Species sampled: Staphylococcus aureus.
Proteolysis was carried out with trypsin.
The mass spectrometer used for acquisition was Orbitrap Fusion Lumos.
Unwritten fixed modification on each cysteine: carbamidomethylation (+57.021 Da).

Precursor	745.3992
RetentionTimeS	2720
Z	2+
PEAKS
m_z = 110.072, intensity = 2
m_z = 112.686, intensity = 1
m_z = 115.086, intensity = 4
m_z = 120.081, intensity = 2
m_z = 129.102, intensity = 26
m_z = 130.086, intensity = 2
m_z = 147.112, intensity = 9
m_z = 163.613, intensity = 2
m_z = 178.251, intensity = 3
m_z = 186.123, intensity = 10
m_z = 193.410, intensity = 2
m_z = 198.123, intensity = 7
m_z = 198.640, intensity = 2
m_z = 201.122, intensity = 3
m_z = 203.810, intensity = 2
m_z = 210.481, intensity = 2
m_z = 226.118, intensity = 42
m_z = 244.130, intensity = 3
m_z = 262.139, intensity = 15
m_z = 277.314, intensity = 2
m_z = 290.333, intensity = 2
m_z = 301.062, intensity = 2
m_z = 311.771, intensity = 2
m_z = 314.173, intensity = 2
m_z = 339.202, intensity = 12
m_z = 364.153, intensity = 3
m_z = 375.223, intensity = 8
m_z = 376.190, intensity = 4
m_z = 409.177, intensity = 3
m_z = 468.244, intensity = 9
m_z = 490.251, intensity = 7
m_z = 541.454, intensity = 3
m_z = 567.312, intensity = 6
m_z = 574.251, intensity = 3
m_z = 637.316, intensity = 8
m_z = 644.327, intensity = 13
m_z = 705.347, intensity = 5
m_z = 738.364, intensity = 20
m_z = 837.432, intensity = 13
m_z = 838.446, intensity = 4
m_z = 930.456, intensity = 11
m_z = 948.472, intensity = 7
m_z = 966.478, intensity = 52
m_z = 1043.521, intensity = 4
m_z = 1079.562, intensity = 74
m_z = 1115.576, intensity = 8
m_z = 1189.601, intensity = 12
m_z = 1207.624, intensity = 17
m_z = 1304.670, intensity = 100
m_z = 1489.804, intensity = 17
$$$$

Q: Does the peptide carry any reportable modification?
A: Nope.

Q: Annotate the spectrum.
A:
147.11: y1 +K
262.14: y2 +D
375.22: y3 +I
490.25: y4 +D
637.32: y5 +F
738.36: y6 +T
837.43: y7 +V
966.48: y8 +E
1079.56: y9 +I
1207.62: y10 +Q
1304.67: y11 +P
186.12: b2 +GK
1115.58: b10
129.10: y1-H2O
130.09: y1-NH3
244.13: y2-H2O
948.47: y8-H2O
1189.60: y10-H2O
644.33: y11-NH3++
198.12: internal-PQ-CO
201.12: internal-VT
226.12: internal-PQ
339.20: internal-PQI
468.24: internal-PQIE
567.31: internal-PQIEV
120.08: Imm-F

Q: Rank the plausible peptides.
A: GKPQIEVTFDIDK (almost certain)